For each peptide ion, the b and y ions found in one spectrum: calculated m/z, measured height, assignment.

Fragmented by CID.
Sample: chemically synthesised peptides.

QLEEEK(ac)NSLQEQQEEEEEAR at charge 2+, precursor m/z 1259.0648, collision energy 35
375.199 <40>[y3]  504.241 <180>[y4]  629.278 <80>[b5]  633.284 <330>[y5]
762.326 <350>[y6]  799.383 <110>[b6]  878.405 <40>[b14^2]  891.369 <520>[y7]
913.426 <90>[b7]  944.930 <50>[y15^2]  1000.458 <90>[b8]  1009.451 <90>[y16^2]
1019.428 <600>[y8]  1073.972 <40>[y17^2]  1113.542 <190>[b9]  1138.494 <150>[y18^2]
1147.486 <750>[y9]  1195.036 <90>[y19^2]  1241.601 <980>[b10]  1276.529 <1000>[y10]
1370.643 <260>[b11]  1404.587 <970>[y11]  1498.702 <190>[b12]  1517.671 <520>[y12]
1604.703 <560>[y13]  1626.761 <90>[b13]  1718.746 <510>[y14]  1755.803 <100>[b14]
1884.846 <40>[b15]  1888.852 <140>[y15]

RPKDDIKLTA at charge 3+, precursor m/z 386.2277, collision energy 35
127.584 <10>[b2^2]  191.103 <180>[y2]  249.145 <470>[b4^2]  254.161 <680>[b2]
273.186 <10>[y5^2]  304.187 <40>[y3]  306.659 <800>[b5^2]  330.700 <30>[y6^2]
363.201 <140>[b6^2]  427.248 <220>[b7^2]  432.282 <330>[y4]  452.261 <260>[y8^2]
483.790 <460>[b8^2]  497.283 <120>[b4]  500.787 <50>[y9^2]  534.314 <1000>[b9^2]
545.366 <430>[y5]  612.310 <100>[b5]  660.393 <130>[y6]  725.394 <80>[b6]
775.420 <40>[y7]  853.489 <20>[b7]

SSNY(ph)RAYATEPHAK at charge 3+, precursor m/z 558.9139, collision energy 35
175.071 <50>[b2]  218.150 <40>[y2]  226.634 <20>[y4^2]  289.114 <10>[b3]
341.680 <80>[y6^2]  355.209 <40>[y3]  377.198 <100>[y7^2]  380.145 <40>[b6^2]
452.262 <760>[y4]  458.730 <60>[y8^2]  461.676 <240>[b7^2]  494.248 <40>[y9^2]
497.195 <200>[b8^2]  532.144 <140>[b4]  547.719 <550>[b9^2]  572.299 <70>[y10^2]
581.304 <150>[y5]  612.240 <140>[b10^2]  660.766 <10>[b11^2]  682.352 <660>[y6]
688.245 <30>[b5]  693.814 <300>[y11^2]  729.296 <100>[b12^2]  750.835 <1000>[y12^2]
753.389 <470>[y7]  759.282 <90>[b6]  764.814 <80>[b13^2]  794.351 <70>[y13^2]
916.452 <50>[y8]  922.345 <80>[b7]  993.383 <40>[b8]

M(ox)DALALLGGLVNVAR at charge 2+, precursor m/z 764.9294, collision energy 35
246.156 <40>[y2]  263.070 <30>[b2]  334.107 <70>[b3]  345.224 <30>[y3]
447.191 <60>[b4]  459.267 <240>[y4]  506.319 <10>[y10^2]  518.228 <110>[b5]
541.838 <30>[y11^2]  558.336 <210>[y5]  598.380 <10>[y12^2]  631.312 <220>[b6]
633.898 <10>[y13^2]  671.420 <100>[y6]  691.412 <20>[y14^2]  728.441 <390>[y7]
744.396 <520>[b7]  785.463 <1000>[y8]  801.417 <200>[b8]  858.439 <80>[b9]
898.547 <430>[y9]  971.523 <150>[b10]  1011.631 <250>[y10]  1070.591 <200>[b11]
1082.668 <240>[y11]  1184.634 <40>[b12]  1195.752 <60>[y12]  1266.789 <30>[y13]
1283.703 <80>[b13]  1354.740 <50>[b14]  1381.816 <10>[y14]